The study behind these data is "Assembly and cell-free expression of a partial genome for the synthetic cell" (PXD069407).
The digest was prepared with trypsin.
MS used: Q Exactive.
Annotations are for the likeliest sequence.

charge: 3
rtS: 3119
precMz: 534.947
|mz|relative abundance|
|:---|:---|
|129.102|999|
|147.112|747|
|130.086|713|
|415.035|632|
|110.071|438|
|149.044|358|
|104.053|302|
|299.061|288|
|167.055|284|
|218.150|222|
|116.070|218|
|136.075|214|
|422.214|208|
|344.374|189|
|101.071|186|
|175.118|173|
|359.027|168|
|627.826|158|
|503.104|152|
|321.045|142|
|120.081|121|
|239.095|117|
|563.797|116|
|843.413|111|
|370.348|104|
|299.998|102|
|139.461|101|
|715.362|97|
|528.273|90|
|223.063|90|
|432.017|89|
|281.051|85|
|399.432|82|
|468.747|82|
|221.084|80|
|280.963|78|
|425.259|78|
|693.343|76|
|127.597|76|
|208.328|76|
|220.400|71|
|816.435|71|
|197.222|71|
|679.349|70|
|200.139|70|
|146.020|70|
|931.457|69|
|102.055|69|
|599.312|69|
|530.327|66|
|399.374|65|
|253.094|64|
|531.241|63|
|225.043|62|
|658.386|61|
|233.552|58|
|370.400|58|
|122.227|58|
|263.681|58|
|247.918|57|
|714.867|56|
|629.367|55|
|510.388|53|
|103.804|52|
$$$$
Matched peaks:
  101.071 imm Q
  102.055 a1
  104.053 imm M
  129.102 y1-H2O
  130.086 y1-NH3
  147.112 y1
  200.139 y2-H2O
  218.150 y2
  528.273 b4
  563.797 b9(2+)
  599.312 b5
  627.826 b10(2+)
  693.343 b11(2+)
First choice: ERLEALREEQMAK (firm)
Monoisotopic mass: 1601.8195 Da; Explained intensity: 38%; From protein: Glutamate--tRNA ligase (gltX, Q8XBN2); Position in protein: 103-115; Residues whose order the peaks leave open: E1-E4, L6-E9